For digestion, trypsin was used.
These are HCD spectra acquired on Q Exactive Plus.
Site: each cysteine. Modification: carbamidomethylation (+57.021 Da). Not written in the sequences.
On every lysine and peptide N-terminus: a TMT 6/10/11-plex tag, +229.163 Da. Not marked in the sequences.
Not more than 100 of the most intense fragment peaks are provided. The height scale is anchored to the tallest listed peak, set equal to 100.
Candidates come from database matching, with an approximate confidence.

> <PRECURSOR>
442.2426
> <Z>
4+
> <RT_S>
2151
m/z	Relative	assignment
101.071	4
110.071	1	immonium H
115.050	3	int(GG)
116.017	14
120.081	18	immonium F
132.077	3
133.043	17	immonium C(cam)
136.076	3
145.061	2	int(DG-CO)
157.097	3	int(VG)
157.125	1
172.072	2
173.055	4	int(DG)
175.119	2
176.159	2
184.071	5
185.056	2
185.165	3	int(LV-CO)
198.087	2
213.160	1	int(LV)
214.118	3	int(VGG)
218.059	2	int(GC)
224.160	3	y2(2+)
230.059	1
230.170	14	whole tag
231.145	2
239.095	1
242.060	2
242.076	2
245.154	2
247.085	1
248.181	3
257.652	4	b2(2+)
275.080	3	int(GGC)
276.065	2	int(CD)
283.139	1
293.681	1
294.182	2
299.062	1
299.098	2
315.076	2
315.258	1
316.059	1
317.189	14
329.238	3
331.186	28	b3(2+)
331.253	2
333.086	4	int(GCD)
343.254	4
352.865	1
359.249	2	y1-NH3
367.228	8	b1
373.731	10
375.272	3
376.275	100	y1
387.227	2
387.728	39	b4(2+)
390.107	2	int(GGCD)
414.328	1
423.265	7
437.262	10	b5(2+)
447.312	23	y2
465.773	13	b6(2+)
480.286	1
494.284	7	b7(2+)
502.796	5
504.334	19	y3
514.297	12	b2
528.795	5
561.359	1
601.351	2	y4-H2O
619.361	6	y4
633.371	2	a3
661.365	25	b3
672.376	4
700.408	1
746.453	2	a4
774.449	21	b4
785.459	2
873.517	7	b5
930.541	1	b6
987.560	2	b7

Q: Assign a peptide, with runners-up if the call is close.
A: HFFLVGGCDGAK (prob. 99%)

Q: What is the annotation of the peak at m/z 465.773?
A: m/z 465.773 corresponds to b6(2+), i.e. the first 6 residues (HFFLVG), charge 2+.